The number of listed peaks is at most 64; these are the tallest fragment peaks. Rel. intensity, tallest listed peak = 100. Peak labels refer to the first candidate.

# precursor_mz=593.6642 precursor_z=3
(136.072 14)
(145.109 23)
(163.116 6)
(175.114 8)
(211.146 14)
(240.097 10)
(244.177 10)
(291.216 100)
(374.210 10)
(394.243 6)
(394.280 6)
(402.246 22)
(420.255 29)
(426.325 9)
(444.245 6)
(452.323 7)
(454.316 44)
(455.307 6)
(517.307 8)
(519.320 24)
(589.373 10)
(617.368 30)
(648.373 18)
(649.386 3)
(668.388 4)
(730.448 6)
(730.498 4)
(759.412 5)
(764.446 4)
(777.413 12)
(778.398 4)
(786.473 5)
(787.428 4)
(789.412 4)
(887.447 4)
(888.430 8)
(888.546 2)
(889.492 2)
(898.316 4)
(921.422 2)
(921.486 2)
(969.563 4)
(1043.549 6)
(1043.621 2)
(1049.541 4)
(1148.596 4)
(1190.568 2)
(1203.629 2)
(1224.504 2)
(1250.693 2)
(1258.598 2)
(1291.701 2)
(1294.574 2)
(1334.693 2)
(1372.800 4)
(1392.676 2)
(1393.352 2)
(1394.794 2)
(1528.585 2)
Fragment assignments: 145.11 -> cleaved tag; 211.15 -> PL internal; 244.18 -> b1; 291.22 -> y1; 374.21 -> PLY internal; 402.25 -> y2-H2O; 420.26 -> y2; 426.33 -> a3; 444.25 -> y6-H2O^2; 454.32 -> b3; 519.32 -> y3; 617.37 -> b4; 648.37 -> y4; 649.39 -> y4 iso1; 730.45 -> b5; 759.41 -> y5-H2O; 777.41 -> y5; 887.45 -> y6-H2O; 888.43 -> y6-NH3; 1049.54 -> y8
Hits: {"(itraq4)-VPLYIGSQEEVEK(itraq4)": "confident"}
Modifications: an iTRAQ 4-plex tag on the N-terminus and an iTRAQ 4-plex tag on K13; Molecular formula: C75[13C]6H131N17[15N]2O25; Share of listed intensity explained: 70%; Species: Corchorus olitorius; Neutral mass: 1777.971 Da

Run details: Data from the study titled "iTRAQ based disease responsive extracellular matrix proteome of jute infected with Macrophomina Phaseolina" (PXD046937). Sample organism: Corchorus olitorius. Experimental condition: run type: fraction series; material: seedling extracellular matrix; extract: CaCl2-extracted cell wall proteins; itraq mix: uninfected control (114), Macrophomina phaseolina infected 24 h (115), 48 h (116), 96 h (117); fraction: SCX fraction 7. Digestion: trypsin. Recorded on TripleTOF 6600.